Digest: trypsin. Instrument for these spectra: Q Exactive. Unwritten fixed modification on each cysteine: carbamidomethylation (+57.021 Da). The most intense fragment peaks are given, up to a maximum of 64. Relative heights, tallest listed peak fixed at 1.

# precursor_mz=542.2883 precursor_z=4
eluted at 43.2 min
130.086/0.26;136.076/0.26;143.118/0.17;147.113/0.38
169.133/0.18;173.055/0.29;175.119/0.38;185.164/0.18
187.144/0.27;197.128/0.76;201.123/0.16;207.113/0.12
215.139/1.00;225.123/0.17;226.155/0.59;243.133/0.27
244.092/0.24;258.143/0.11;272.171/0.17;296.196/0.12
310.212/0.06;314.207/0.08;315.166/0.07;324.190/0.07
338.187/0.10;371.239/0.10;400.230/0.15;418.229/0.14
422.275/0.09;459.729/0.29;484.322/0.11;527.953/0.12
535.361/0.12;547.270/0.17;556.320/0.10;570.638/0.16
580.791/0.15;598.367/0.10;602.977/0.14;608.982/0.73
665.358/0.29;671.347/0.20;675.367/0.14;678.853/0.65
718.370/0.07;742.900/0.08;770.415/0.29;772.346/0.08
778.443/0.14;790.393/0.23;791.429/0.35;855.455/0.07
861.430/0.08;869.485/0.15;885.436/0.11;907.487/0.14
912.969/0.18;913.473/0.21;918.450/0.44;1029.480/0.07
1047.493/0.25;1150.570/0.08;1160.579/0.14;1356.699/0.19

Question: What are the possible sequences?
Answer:
* ELVDGAPKPVLEGAN[+0.9840]KEAAEK [99%]

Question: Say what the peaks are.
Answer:
a2	215.139
internal PV	197.128
y18^3	608.982
y13^2	678.853
internal PK	226.155
y9	918.450
y1	147.113
y15^2	791.429
internal DG	173.055
y9^2	459.729
b2	243.133
y1-NH3	130.086
y10	1047.493
internal DGA	244.092
y7	790.393
y18^2 iso1	913.473
y13	1356.699
internal PV-CO	169.133
y18^2	912.969
y5	547.270
b2-H2O	225.123
y17^3	570.638
y11^2	580.791
y6	675.367
y11	1160.579
y4	418.229
b9	907.487
y15^3	527.953
internal PKPVL	535.361
y2-H2O	258.143
y6^2	338.187
internal PKPV	422.275
y8	861.430
a3	314.207
y14^2	742.900
y10-H2O	1029.480
b3-H2O	324.190
y17^2	855.455
internal AN[+0.9840]K	315.166
internal PVL	310.212

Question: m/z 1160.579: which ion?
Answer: Ion: y11. m/z: 1160.579. Corresponds to the last 11 residues (LEGANKEAAEK), charge 1+.

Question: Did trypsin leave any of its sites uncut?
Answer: 1 left uncut: after K16.